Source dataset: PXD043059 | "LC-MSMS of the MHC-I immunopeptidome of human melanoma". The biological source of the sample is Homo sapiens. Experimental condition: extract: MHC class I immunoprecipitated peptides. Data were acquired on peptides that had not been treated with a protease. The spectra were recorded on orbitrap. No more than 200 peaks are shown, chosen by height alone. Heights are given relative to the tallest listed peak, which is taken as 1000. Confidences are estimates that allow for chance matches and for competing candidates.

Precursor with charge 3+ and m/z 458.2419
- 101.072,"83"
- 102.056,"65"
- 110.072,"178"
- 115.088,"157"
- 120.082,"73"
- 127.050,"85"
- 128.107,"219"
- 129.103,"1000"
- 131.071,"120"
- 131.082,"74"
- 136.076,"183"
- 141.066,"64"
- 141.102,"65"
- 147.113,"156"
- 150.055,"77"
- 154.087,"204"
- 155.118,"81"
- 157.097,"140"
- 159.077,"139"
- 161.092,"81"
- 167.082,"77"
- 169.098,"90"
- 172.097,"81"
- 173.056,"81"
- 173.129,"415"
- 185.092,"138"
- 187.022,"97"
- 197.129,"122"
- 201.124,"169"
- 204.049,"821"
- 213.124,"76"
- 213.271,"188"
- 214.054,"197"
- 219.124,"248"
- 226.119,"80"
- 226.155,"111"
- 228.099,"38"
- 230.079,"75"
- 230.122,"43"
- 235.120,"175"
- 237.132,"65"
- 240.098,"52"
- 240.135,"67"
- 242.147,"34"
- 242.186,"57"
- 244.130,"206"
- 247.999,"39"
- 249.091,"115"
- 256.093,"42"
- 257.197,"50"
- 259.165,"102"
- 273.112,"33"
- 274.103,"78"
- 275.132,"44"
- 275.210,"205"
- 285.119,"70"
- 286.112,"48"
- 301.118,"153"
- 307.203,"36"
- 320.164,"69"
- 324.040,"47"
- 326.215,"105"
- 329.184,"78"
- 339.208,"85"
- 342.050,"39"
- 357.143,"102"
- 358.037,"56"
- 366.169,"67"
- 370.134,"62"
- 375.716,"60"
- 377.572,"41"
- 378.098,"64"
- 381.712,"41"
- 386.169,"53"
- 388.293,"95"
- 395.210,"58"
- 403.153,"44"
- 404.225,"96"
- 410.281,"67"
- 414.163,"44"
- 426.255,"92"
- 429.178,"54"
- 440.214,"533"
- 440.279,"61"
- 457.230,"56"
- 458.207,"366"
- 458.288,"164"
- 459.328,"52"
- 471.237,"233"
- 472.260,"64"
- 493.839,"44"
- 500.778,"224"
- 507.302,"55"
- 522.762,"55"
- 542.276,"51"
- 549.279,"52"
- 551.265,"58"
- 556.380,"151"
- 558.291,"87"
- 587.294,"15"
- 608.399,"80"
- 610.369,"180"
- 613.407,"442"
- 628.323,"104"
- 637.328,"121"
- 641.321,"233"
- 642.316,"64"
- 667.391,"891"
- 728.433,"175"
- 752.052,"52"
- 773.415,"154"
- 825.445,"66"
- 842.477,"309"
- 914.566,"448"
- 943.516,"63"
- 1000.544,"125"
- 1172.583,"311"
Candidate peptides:
  VTGDGTNDGPALKK [0.99]
Monoisotopic mass: 1371.6994 Da; Neutral mass: 1371.704 Da; Stretches of unproven order: P10-A11
Interpreted peaks:
  147.113 y1
  275.210 y2
  388.293 y3
  556.380 y5
  613.407 y6
  307.203 y6^2
  728.433 y7
  842.477 y8
  943.516 y9
  472.260 y9^2
  1000.544 y10
  500.778 y10^2
  558.291 y11^2
  1172.583 y12
  637.328 y13^2
  201.124 b2
  129.103 y1-H2O
  257.197 y2-H2O
  825.445 y8-NH3
  549.279 y11-H2O^2
  628.323 y13-H2O^2
  240.135 b3-H2O
  173.129 a2
  226.119 int(GPA)
  230.079 int(GDG)
  256.093 int(TGD-H2O)
  274.103 int(TGD)
  410.281 int(PALK)